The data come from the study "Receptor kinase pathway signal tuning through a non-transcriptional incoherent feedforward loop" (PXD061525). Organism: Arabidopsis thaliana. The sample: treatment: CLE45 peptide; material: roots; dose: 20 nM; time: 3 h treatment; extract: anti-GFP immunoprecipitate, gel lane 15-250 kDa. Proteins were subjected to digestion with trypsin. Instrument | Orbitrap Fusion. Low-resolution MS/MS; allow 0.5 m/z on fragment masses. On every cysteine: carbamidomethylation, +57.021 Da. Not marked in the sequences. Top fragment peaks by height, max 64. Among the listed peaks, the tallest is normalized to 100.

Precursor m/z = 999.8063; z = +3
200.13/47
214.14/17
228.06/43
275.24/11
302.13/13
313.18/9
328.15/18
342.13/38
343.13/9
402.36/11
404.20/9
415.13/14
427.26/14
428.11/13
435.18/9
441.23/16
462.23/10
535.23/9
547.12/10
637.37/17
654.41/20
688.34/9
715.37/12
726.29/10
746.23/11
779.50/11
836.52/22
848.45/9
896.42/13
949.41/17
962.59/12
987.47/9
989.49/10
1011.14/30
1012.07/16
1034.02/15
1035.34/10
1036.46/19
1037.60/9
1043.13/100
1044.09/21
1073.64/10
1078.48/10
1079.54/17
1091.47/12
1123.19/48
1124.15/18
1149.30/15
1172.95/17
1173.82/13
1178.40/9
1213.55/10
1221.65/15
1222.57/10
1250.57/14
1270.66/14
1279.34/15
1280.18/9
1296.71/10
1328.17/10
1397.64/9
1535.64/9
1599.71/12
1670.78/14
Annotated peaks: 200.13 -> a2, 228.06 -> b2, 275.24 -> y2, 342.13 -> b3, 404.20 -> y3, 441.23 -> b4, 535.23 -> y4, 637.37 -> b6-NH3, 654.41 -> b6, 896.42 -> b8-NH3, 949.41 -> y8, 1034.02 -> y19-H2O++, 1043.13 -> y19++, 1078.48 -> y9, 1123.19 -> y20++, 1172.95 -> y21++, 1250.57 -> y11, 1279.34 -> y23++, 1397.64 -> y12, 1599.71 -> y14, 1670.78 -> y15
Candidate: NINVNVVCPGFIASDM[+15.9949]TAELGEDMEKK
Match confidence: firm
Modified residues: oxidation on M16; Elemental formula: C126H205N33O45S3; Theoretical neutral mass: 2996.3929 Da; Error: +1.4 ppm; Share of listed intensity explained: 47%; Cleavages seen: 15 of 26; Measured neutral mass: 2996.397 Da; Residues whose order the peaks leave open: N1-I2, N5-V6, P9-I12, S14-D15, T17-A18, L20-D23